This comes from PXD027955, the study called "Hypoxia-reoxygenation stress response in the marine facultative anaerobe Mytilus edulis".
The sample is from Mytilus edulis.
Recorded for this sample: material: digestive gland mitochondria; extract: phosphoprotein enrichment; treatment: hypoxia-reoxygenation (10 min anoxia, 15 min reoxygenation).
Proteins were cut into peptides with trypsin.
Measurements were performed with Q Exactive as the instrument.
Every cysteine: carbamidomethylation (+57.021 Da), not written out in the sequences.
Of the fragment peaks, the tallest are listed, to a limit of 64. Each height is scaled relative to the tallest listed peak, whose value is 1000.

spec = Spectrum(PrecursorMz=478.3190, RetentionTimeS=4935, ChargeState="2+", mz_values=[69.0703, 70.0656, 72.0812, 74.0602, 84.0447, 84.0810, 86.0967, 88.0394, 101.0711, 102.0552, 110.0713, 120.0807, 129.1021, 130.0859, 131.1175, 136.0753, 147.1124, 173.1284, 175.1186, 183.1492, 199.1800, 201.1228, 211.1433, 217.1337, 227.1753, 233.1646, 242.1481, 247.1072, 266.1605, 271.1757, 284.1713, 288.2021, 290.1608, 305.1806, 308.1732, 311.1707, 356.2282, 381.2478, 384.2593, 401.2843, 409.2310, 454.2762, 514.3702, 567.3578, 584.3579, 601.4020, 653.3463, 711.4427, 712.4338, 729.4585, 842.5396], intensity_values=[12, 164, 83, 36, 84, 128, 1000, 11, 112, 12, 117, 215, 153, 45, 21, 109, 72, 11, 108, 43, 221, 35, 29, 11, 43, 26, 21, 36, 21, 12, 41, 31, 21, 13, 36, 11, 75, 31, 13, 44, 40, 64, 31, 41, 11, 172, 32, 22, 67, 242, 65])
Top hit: ILQSILLR
Probability: 0.99
Formula: C44H82N12O11
Monoisotopic mass: 954.6226 Da
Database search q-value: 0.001
Observed mass: 954.623 Da
Assigned peaks:
imm Q-NH3 84.0447
imm L/I 86.0967
imm Q 101.0711
int(SI-CO) 173.1284
y1 175.1186
a2 199.1800
int(SI) 201.1228
b2 227.1753
int(LQ) 242.1481
y2-NH3 271.1757
y2 288.2021
y6-H2O++ 356.2282
y3-NH3 384.2593
y3 401.2843
y4 514.3702
y5 601.4020
y6-H2O 711.4427
y6-NH3 712.4338
y6 729.4585
y7 842.5396